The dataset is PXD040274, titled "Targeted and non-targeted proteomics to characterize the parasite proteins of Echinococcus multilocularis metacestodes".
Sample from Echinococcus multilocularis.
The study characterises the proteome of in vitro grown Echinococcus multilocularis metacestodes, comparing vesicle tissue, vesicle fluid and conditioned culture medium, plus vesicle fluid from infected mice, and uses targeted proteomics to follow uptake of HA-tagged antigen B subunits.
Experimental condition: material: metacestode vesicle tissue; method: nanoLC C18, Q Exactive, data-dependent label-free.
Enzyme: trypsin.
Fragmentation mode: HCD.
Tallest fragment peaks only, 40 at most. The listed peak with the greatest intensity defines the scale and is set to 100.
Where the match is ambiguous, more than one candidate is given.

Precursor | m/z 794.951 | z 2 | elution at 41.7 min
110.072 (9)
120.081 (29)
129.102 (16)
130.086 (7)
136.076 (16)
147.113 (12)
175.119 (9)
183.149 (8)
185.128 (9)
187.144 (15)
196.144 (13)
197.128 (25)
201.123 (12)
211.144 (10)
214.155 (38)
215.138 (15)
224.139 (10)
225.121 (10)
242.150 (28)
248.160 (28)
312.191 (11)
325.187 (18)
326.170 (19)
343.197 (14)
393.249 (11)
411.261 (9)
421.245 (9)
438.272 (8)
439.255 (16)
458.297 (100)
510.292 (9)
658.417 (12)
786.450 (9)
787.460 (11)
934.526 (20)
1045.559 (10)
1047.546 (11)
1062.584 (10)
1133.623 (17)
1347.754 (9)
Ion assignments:
147.113 → y1 +K
248.160 → y2 +T
458.297 → y4 +PL
658.417 → y6 +SL
787.460 → y7 +E
934.526 → y8 +F
1062.584 → y9 +Q
1133.623 → y10 +A
1347.754 → y12 +TL
242.150 → b2 +QL
343.197 → b3 +T
129.102 → y1-H2O
130.086 → y1-NH3
1045.559 → y9-NH3
224.139 → b2-H2O
225.121 → b2-NH3
325.187 → b3-H2O
326.170 → b3-NH3
438.272 → b4-H2O
439.255 → b4-NH3
510.292 → b5-NH3
214.155 → a2
183.149 → int LP-CO
185.128 → int LA
187.144 → int LT-CO
197.128 → int LT-H2O
201.123 → int SL
211.144 → int LP
215.138 → int LT
312.191 → int PLT
411.261 → int SLPL
120.081 → imm. F
Peptide matches:
* QLTLAQFESLPLTK	99%
Calculated monoisotopic mass: 1587.8872 Da
From protein: Transglutaminase (EmuJ_000765300, A0A068Y9Z3)
Organism: Echinococcus multilocularis
Precursor neutral mass: 1587.887 Da